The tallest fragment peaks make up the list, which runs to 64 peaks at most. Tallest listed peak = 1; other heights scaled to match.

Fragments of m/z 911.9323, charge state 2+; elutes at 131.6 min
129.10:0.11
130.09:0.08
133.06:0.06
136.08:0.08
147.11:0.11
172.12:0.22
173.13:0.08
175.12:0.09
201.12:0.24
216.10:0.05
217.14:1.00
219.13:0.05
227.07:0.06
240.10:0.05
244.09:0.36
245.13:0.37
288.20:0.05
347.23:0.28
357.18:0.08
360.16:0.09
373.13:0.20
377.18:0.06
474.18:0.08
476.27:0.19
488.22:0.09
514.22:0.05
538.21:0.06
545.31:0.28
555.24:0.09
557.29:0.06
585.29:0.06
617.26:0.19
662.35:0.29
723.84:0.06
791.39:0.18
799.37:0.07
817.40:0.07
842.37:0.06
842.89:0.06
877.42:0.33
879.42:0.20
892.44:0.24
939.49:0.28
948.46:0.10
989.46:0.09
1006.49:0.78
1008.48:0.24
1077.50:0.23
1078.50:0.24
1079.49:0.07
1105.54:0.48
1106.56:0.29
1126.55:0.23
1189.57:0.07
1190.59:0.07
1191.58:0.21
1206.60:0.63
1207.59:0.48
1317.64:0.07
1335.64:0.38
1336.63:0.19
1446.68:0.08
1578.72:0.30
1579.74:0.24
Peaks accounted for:
- y1, 147.11
- y3, 347.23
- y4, 476.27
- y5, 662.35
- y6, 791.39
- y7, 892.44
- y8, 1006.49
- y9, 1105.54
- y10, 1206.60
- y11, 1335.64
- y13, 1578.72
- b2, 245.13
- b3, 360.16
- b4, 488.22
- b5, 617.26
- y1-H2O, 129.10
- y1-NH3, 130.09
- y8-NH3, 989.46
- y10-NH3, 1189.57
- y11-H2O, 1317.64
- y12-NH3, 1446.68
- y12-NH3(2+), 723.84
- b7-H2O, 799.37
- a2, 217.14
- int. TV-CO, 173.13
- int. TV, 201.12
- int. NT, 216.10
- int. DQ, 244.09
- int. IDQ, 357.18
- int. DQE, 373.13
- int. DQET, 474.18
- y10-NH3 M+1, 1190.59
Peptide call: MIDQETVNTEWETVK (confidence 0.99)
PTMs: none; Source protein: SR-related and CTD-associated factor 8 (SCAF8, Q9UPN6); Location: 589-603

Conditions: The sample comes from Homo sapiens. Experimental condition: strain: K562; treatment: none (nuclear proteome); extract: nuclear extract, FASP digest; method: label-free, UPS2 spike-in. The technique used to fragment the peptides was HCD.